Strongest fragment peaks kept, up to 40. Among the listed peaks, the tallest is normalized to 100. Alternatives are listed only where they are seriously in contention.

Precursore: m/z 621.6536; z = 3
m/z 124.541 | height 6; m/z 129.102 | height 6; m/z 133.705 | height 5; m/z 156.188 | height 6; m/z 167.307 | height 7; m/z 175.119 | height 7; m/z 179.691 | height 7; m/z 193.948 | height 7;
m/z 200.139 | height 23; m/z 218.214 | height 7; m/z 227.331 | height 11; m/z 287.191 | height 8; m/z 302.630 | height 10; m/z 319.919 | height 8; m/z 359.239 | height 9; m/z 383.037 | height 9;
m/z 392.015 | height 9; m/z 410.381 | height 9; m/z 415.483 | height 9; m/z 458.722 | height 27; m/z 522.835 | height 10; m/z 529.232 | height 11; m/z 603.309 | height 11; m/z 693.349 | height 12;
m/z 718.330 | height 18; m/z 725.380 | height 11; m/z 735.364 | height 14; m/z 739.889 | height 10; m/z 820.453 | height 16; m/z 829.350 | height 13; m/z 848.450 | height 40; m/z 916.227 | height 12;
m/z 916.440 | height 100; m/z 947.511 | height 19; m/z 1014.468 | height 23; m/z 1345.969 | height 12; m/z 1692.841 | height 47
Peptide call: VADQVLSIVPTDEDAIR and a sodium ion in place of a proton (+21.982 Da), position not fixed by the fragments
Probability: 90%
Observed mass: 1861.939 Da
Labelled peaks: y1 at 175.119 | y3 at 359.239 | y5 at 603.309 | y6 at 718.330 | y8 at 916.440 | y8²⁺ at 458.722 | y15 at 1692.841 | b7 at 735.364 | b8 at 848.450 | b9 at 947.511 | a8 at 820.453

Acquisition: Taxon: Arabidopsis thaliana. Recorded for this sample: strain: Col-0; extract: anti-YFP co-immunoprecipitate. The proteins underwent trypsin digestion. Tandem mass spectra were obtained on Q Exactive. Note that fragments of known charge are reported as if singly charged.